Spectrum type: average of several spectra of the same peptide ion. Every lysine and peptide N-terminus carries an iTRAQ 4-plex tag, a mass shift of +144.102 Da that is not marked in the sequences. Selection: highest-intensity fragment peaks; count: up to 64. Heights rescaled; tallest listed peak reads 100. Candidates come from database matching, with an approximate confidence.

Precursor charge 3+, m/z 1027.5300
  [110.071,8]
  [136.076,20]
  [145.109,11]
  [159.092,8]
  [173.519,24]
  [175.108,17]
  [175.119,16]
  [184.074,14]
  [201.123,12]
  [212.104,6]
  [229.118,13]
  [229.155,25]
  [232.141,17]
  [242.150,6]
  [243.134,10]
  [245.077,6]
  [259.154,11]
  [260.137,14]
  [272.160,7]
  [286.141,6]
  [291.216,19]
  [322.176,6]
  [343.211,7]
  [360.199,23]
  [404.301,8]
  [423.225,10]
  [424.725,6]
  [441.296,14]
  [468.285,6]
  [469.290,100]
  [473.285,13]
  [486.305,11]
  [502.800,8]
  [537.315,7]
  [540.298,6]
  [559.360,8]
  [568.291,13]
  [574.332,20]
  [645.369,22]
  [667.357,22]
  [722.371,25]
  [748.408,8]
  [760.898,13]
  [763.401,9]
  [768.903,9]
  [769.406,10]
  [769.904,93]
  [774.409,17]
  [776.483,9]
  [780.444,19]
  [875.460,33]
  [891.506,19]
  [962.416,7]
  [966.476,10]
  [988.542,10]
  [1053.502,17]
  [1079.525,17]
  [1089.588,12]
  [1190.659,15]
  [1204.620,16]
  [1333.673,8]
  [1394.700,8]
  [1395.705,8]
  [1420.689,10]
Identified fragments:
145.109 cleaved tag
175.119 y1
201.123 LS internal
229.118 ID internal
232.141 y2
242.150 LQ internal
243.134 IE internal
245.077 ED internal
259.154 b1
360.199 y3
423.225 PPID internal
441.296 a3
469.290 b3
473.285 y4
574.332 y5
645.369 y6
774.409 y7
776.483 b6
875.460 y8
891.506 b7
988.542 y9
1089.588 y10
1190.659 b10
1204.620 y11
1333.673 y12
1420.689 y13
Assignment: NPLPPIDLADIEDLSEDTLTEATLQGR
Conf.: 0.99
Intensity explained: 46%; Order not fixed by the main ion series: P2-L3, P4-I6, L8-D10, I11-L14

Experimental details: Sample: Plasmodium falciparum. The spectra were recorded with HCD fragmentation.